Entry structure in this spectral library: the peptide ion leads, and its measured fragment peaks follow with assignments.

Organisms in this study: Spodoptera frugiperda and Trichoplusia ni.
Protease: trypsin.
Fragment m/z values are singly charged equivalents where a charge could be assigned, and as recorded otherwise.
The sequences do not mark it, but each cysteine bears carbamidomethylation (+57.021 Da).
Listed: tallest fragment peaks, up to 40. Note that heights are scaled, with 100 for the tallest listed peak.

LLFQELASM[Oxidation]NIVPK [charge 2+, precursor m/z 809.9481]
120.080, 31 [Imm-F]
129.102, 9 [y1-H2O]
133.086, 4
136.076, 5
146.855, 4
147.112, 9 [y1]
165.101, 9
167.264, 4
167.893, 5
175.119, 6
178.235, 29
183.149, 6
187.455, 5
187.477, 5
196.222, 5
199.181, 44 [a2]
226.156, 11 [y2-H2O]
227.175, 28 [b2]
244.166, 100 [y2]
258.108, 7 [QE internal]
276.133, 34 [FQ internal]
343.234, 19 [y3]
405.177, 6 [FQE internal]
462.207, 6
533.240, 19
561.273, 6
740.432, 10 [y7-CH4SO]
800.918, 10
804.423, 18 [y7]
875.464, 33 [y8]
903.464, 6
988.547, 26 [y9]
1039.871, 6
1117.586, 25 [y10]
1145.515, 6
1185.056, 7
1245.641, 8 [y11]
1393.744, 9
Certainty: firm

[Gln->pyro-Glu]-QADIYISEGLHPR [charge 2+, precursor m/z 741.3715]
136.076, 8 [Imm-Y]
183.113, 4 [IS-H2O internal]
185.165, 8
201.124, 26 [IS internal]
212.103, 4
229.118, 16 [DI internal]
249.161, 8
272.172, 22 [y2]
298.104, 5 [b3]
299.062, 13
351.171, 5
358.209, 3
359.029, 7
383.193, 49 [a4]
409.231, 10 [y3]
411.187, 43 [b4]
415.038, 3
422.206, 7
524.248, 3
528.315, 5
546.257, 4 [a5]
574.251, 21 [b5]
579.337, 21 [y5]
592.315, 12
627.382, 4
687.326, 6
691.380, 6
708.379, 15 [y6]
778.387, 4 [y7-NH3]
795.412, 100 [y7]
806.410, 6
908.497, 65 [y8]
989.511, 9
1053.514, 15
1071.560, 62 [y9]
1076.540, 15
1140.538, 21
1189.619, 5
1253.618, 5
1481.745, 9 [p]
Certainty: firm

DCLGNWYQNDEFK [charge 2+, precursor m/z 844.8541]
130.087, 8 [y1-NH3]
133.061, 48
143.312, 5
147.113, 11 [y1]
147.394, 24
147.416, 27
147.444, 7
159.091, 9 [Imm-W]
174.232, 7
178.183, 8
178.235, 44
185.099, 9
191.755, 7
246.125, 7
248.070, 17 [a2]
259.039, 9
276.066, 100 [b2]
285.155, 9 [LGN internal]
294.180, 33 [y2]
298.141, 29
323.859, 8
354.878, 7
356.224, 8
367.489, 9
405.214, 12 [y3-H2O]
423.225, 10 [y3]
488.648, 8
652.294, 47 [y5]
763.326, 17 [y6-NH3]
780.358, 10 [y6]
943.421, 87 [y7]
1129.497, 50 [y8]
1300.565, 98 [y10]
1413.637, 26 [y11]
Certainty: firm

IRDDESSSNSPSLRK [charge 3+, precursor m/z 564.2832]
129.102, 4 [y1-H2O]
202.082, 4 [SN internal]
235.118, 3
300.695, 25 [y5^2]
315.150, 3 [b5^2]
384.168, 3
416.301, 3 [y3]
418.683, 3
436.688, 4 [b8-H2O^2]
444.748, 5 [y8^2]
472.290, 11
476.004, 3
493.717, 4 [b9-H2O^2]
500.246, 9 [b4]
503.333, 15 [y4]
546.239, 4 [b10^2]
552.603, 3
558.283, 3 [p-H2O^3]
600.383, 100 [y5]
629.291, 22 [b5]
687.417, 39 [y6]
698.313, 14 [b6-H2O]
716.324, 19 [b6]
773.355, 3
775.351, 3
782.386, 3
784.453, 3
785.347, 11 [b7-H2O]
801.462, 18 [y7]
803.351, 25 [b7]
872.378, 14 [b8-H2O]
888.495, 9 [y8]
890.382, 27 [b8]
941.488, 3
1004.422, 29 [b9]
1063.471, 3 [a10]
1083.472, 17
1091.462, 5 [b10]
1673.812, 28
1690.835, 66 [p]
Certainty: firm

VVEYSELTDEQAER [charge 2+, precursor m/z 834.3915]
136.076, 4 [Imm-Y]
171.149, 55 [a2]
175.120, 17 [y1]
178.238, 5
185.201, 3
191.434, 3
199.144, 51 [b2]
201.123, 3 [VE-CO internal]
217.082, 4 [SE internal]
218.628, 3
229.119, 10 [VE internal]
247.109, 4
263.611, 3
265.120, 11
304.163, 5 [y2]
328.188, 20 [b3]
362.137, 5
375.199, 10 [y3]
381.819, 3
397.326, 3
461.209, 4
503.257, 8 [y4]
536.318, 4
614.297, 3 [y5-H2O]
632.299, 31 [y5]
680.304, 3
694.601, 3
747.336, 18 [y6]
848.379, 71 [y7]
961.461, 56 [y8]
1072.502, 5 [y9-H2O]
1090.509, 40 [y9]
1159.540, 3 [y10-H2O]
1177.534, 100 [y10]
1177.815, 4
1322.617, 3
1340.601, 48 [y11]
1341.586, 23
1451.642, 20 [y12-H2O]
1469.652, 64 [y12]
Certainty: firm

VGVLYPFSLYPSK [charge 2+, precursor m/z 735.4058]
129.102, 3 [a2]
136.076, 8 [Imm-Y]
147.113, 4 [y1]
157.097, 10 [b2]
178.237, 8
211.144, 7
234.146, 4 [y2]
249.161, 8 [LY-CO internal]
256.166, 33 [b3]
270.182, 15 [GVL internal]
275.138, 4
277.156, 3 [LY internal]
294.183, 4
314.149, 4 [PFS-H2O internal]
320.161, 8
331.198, 41 [y3]
332.160, 10 [PFS internal]
341.256, 8 [a4]
369.250, 9 [b4]
374.210, 14 [LYP internal]
405.249, 3
419.232, 3
427.234, 4
433.245, 9 [GVLY internal]
445.244, 9 [PFSL internal]
487.290, 3
494.264, 17 [y4]
504.319, 3
551.792, 4
580.320, 15
590.301, 4
608.301, 14
694.380, 4 [y6]
718.364, 3
771.377, 4
841.445, 8 [y7]
938.499, 100 [y8]
938.507, 8
1101.561, 25 [y9]
1214.647, 12 [y10]
Certainty: firm